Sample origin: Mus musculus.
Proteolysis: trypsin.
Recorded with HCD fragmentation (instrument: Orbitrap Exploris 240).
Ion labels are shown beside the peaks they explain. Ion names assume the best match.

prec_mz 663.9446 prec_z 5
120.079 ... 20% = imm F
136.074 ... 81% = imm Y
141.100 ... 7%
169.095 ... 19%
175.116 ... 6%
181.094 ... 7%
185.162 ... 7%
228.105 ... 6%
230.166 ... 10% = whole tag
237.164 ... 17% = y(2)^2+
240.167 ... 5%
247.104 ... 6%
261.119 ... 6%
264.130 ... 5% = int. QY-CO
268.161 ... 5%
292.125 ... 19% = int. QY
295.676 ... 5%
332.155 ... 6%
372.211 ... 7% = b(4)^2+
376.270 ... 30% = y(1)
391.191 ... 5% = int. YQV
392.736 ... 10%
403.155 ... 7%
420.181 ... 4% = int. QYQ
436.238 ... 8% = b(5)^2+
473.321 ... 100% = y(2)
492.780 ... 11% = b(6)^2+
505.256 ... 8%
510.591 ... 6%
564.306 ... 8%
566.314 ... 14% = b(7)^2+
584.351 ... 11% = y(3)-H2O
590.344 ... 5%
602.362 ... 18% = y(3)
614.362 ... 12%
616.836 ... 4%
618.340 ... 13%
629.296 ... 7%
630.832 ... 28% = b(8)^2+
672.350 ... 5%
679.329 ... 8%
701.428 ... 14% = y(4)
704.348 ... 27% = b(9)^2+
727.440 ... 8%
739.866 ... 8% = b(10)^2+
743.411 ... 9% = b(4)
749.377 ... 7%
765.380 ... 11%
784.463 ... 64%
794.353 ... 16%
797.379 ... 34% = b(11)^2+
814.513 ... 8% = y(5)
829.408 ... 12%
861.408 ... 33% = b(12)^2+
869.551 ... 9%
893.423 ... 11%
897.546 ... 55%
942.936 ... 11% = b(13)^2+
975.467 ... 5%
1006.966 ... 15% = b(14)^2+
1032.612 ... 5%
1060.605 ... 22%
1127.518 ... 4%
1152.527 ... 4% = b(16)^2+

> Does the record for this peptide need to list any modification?
Reportable modification: yes; a TMT 6/10/11-plex tag on the N-terminus, oxidation on M9 and a TMT 6/10/11-plex tag on K23.

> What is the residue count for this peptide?
Peptide length = 23 residues.

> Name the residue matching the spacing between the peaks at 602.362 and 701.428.
The residue mass of valine (V) is 99.068, which matches the gap of 99.066.

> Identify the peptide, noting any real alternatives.
(tmt)-ERLDQLFEM(ox)ADQYQYQVVLVEPK(tmt)
Confidence: very high

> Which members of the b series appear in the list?
b4, b5, b6, b7, b8, b9, b10, b11, b12, b13, b14 and b16.

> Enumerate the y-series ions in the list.
y1, y2, y3, y4 and y5.

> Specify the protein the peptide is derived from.
2',3'-cyclic-nucleotide 3'-phosphodiesterase (Cnp, P16330), residues 128 to 150.